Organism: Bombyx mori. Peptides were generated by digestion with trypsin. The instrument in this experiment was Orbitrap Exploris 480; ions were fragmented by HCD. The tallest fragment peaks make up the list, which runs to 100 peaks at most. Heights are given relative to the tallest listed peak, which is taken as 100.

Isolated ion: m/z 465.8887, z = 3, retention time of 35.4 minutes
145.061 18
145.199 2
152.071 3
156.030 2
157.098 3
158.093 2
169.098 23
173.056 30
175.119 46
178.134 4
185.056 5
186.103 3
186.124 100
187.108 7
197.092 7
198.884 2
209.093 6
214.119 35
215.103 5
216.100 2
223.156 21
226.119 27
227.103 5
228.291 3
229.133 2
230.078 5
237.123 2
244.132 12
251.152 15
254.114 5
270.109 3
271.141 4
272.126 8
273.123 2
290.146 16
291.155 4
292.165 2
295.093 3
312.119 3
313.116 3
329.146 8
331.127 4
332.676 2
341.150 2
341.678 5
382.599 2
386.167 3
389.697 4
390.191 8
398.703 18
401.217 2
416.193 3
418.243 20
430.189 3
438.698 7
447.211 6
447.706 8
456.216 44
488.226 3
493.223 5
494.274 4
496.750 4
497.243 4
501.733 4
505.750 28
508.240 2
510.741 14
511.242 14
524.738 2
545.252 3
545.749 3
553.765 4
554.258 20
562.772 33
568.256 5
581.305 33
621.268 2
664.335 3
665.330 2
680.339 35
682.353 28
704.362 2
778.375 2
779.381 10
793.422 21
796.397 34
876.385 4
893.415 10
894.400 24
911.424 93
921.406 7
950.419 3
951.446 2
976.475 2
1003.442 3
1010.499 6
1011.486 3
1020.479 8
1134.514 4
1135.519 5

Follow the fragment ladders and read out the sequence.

A neutral mass of 1394.644 Da follows from the precursor at m/z 465.8887 with charge 3+.

y series | from C-terminus | start H2O + H+ (19.018):
y1 175.119: +156.101 = R
y2 290.146: +115.027 = D
y3 418.243: +128.097 = K
y4 581.305: +163.062 = Y
y5 682.353: +101.048 = T
y6 796.397: +114.044 = N
y7 911.424: +115.027 = D
y8 1010.499: +99.075 = V
Last y -> MH+ (whole peptide): 385.15 = a gap, not read here

b ladder as read from the N-terminus, with a proton (1.007) as the base:
b2 173.056: +172.049 = a mass that would fit D + G
b3 272.126: +99.070 = V
b4 386.167: +114.041 = N

From these steps alone: <gap 172.049>VNVDNTYKDR.

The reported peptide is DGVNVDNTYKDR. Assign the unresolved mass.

Gap 172.049 -> DG (172.048)
Total: 1394.643 Da calculated, 1394.644 Da from the precursor.

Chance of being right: 99%
Labelled peaks: 175.119 is y1 | 290.146 is y2 | 418.243 is y3 | 581.305 is y4 | 291.155 is y4^2 | 682.353 is y5 | 341.678 is y5^2 | 796.397 is y6 | 398.703 is y6^2 | 911.424 is y7 | 456.216 is y7^2 | 1010.499 is y8 | 505.750 is y8^2 | 562.772 is y9^2 | 173.056 is b2 | 272.126 is b3 | 386.167 is b4 | 553.765 is b10^2 | 158.093 is y1-NH3 | 273.123 is y2-NH3 | 401.217 is y3-NH3 | 665.330 is y5-NH3 | 332.676 is y5-H2O^2 | 389.697 is y6-H2O^2 | 390.191 is y6-NH3^2 | 893.415 is y7-H2O | 894.400 is y7-NH3 | 447.211 is y7-H2O^2 | 447.706 is y7-NH3^2 | 496.750 is y8-H2O^2 | 554.258 is y9-NH3^2 | 254.114 is b3-H2O | 545.252 is b10-NH3^2 | 145.061 is a2 | 244.132 is a3 | 157.098 is int. GV | 186.124 is int. VN-CO | 187.108 is int. VD-CO | 214.119 is int. VN | 215.103 is int. VD | 216.100 is int. NT | 230.078 is int. DN | 271.141 is int. GVN | 292.165 is int. YK | 313.116 is int. DNT-H2O | 329.146 is int. NVD | 331.127 is int. DNT | 508.240 is int. TYKD | 545.749 is b10-NH3^2+i